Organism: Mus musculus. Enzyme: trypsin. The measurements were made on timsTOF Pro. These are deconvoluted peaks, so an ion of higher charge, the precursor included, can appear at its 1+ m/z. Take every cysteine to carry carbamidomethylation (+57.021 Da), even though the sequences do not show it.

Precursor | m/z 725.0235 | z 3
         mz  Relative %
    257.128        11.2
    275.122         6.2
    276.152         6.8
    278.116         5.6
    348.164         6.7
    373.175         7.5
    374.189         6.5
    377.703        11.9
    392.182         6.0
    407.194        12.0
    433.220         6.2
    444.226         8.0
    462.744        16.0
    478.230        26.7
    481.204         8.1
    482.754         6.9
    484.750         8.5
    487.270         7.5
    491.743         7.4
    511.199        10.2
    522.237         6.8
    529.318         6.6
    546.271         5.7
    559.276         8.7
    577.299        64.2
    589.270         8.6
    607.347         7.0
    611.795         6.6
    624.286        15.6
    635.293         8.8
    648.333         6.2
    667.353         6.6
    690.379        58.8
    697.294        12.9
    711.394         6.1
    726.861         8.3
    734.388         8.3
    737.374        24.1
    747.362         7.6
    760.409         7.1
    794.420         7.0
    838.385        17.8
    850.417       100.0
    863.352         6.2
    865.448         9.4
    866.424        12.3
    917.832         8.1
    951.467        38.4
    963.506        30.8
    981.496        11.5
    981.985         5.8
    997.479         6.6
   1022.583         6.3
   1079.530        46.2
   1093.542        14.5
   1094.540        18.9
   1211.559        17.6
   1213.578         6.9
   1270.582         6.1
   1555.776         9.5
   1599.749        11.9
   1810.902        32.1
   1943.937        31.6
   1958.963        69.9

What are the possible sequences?
DVMQNHLLQMLCLVAMEK
Estimated probability: 99%

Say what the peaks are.
276.152 = y2; 407.194 = y3; 444.226 = int(CLVA); 478.230 = y4; 577.299 = y5; 611.795 = y10++; 690.379 = y6; 838.385 = b7; 850.417 = y7; 951.467 = b8; 963.506 = y8; 1079.530 = b9; 1094.540 = y9; 1810.902 = y15-NH3; 1958.963 = y16

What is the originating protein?
Glucose-6-phosphate 1-dehydrogenase X (G6pdx, Q00612), residues 258 to 275.